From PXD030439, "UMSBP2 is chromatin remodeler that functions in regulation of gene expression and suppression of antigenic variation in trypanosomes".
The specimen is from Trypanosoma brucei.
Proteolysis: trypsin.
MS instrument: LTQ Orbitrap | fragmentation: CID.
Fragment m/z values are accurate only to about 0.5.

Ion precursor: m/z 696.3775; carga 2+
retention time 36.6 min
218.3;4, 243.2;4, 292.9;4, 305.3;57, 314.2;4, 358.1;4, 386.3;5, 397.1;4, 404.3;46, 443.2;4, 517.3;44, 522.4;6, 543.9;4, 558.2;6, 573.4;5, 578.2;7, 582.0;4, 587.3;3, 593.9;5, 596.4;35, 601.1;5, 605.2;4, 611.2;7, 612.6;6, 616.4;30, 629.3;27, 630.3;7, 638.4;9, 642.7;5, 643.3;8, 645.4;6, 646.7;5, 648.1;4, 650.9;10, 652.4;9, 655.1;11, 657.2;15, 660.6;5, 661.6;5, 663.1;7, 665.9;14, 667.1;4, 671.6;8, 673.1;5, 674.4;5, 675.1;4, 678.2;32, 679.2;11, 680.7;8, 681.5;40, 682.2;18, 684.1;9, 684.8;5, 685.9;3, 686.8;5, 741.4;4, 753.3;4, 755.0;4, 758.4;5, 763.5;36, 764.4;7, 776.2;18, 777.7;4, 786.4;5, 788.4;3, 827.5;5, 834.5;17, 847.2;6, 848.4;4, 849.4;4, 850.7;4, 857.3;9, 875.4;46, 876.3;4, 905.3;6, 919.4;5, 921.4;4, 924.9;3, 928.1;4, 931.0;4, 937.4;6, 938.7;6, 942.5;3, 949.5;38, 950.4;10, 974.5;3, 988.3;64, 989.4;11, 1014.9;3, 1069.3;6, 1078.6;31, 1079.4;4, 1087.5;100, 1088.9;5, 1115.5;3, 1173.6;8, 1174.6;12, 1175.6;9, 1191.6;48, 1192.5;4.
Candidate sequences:
1. AELEDAFVLVSAK, 0.99
Calculated mass: 1390.7344 Da
Share of listed intensity explained: 63%
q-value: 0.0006
From protein: Chaperonin HSP60, mitochondrial (HSP60, Q37683)
Location: 220-232
Observed mass: 1390.740 Da
Assignments: 1087.5 -> b10+, 988.3 -> b9+, 305.3 -> y3+, 1191.6 -> y11+, 404.3 -> y4+, 875.4 -> b8+, 517.3 -> y5+, 949.5 -> y9+, 763.5 -> y7+, 596.4 -> y11++, 1078.6 -> y10+, 616.4 -> y6+, 629.3 -> b6+, 776.2 -> b7+, 834.5 -> y8+, 1174.6 -> b11+, 989.4 -> b9+ isotope, 950.4 -> y9+ isotope, 1175.6 -> b11+ isotope, 857.3 -> b8-H2O+, 1173.6 -> y11-H2O+, 611.2 -> b6-H2O+, 630.3 -> b6+ isotope, 764.4 -> y7+ isotope, 558.2 -> b5+, 758.4 -> b7-H2O+, 386.3 -> y4-H2O+, 1192.5 -> y11+ isotope, 876.3 -> b8+ isotope, 443.2 -> b4+, 218.3 -> y2+, 1079.4 -> y10+ isotope, 314.2 -> b3+